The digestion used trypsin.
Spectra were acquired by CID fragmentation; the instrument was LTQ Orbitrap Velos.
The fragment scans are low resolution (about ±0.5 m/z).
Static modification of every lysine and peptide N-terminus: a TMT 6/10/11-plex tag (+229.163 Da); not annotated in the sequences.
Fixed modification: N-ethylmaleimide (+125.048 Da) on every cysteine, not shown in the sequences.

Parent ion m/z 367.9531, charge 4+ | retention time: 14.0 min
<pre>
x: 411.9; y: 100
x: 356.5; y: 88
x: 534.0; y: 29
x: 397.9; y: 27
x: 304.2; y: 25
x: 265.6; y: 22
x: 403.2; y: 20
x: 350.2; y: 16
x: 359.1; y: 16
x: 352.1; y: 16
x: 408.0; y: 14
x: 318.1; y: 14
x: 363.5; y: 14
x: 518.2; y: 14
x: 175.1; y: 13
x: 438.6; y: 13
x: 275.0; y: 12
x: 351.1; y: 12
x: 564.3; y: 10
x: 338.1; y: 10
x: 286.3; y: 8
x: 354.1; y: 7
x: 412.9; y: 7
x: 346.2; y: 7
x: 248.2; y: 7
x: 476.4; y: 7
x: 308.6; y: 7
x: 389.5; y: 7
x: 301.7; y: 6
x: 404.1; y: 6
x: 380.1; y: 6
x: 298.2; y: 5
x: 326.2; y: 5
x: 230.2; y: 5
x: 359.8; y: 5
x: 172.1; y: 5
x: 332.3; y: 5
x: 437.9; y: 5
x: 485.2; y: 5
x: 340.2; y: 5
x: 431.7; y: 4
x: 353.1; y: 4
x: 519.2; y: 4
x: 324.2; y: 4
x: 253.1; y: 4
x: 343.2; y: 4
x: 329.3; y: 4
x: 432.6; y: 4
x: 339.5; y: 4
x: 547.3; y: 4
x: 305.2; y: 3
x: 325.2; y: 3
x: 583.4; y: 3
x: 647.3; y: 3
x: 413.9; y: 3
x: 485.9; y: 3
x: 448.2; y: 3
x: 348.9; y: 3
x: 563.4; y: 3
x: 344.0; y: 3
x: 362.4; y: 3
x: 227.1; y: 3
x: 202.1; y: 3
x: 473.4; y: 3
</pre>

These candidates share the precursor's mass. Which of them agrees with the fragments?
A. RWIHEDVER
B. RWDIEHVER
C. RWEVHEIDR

RWIHEDVER, listed as A.

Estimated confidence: 98%
Peak identities:
b4++ 411.9
b6+++ 356.5
b6++ 534.0
y2 304.2
y3 403.2
b5+++ 318.1
precursor-H2O++++ 363.5
y4 518.2
y1 175.1
b4+++ 275.0
y3 iso1 404.1
y4 iso1 519.2
y5 647.3